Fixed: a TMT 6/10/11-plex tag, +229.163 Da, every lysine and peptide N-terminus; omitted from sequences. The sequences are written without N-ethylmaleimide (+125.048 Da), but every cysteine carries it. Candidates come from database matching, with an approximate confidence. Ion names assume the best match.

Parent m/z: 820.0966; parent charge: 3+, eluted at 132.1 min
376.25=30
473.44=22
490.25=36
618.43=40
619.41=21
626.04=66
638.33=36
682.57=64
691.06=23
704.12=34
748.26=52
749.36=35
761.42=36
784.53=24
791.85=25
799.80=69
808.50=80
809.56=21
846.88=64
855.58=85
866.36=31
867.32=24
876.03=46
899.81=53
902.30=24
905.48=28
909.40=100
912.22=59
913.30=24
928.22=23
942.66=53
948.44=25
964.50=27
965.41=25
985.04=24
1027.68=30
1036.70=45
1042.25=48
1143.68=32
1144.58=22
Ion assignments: 376.25: y1+ | 490.25: y2+ | 618.43: y3+ | 964.50: y6+ | 626.04: b8++ | 682.57: b9++ | 748.26: b10++ | 855.58: b12++ | 985.04: b14++ | 1042.25: b15++ | 948.44: b6-NH3+ | 619.41: y3+ iso1
Peptide candidates:
1. NVYPFDWVIMNTMQNK (0.90)
Modifications: only the fixed ones
Precursor error: +3.6 ppm
Matched intensity: 32%
Protein match: Dedicator of cytokinesis protein 1 (Dock1, Q8BUR4)
Protein positions: 979-994
Organism: Mus musculus
Neutral mass: 2457.268 Da
Order not fixed by the main ion series: N1-V8, N11-T12

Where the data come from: Organism of origin: Mus musculus. The proteins had been digested by trypsin. MS/MS on LTQ Orbitrap Velos, fragmentation by CID. MS2 resolution: low (0.5 m/z tolerance).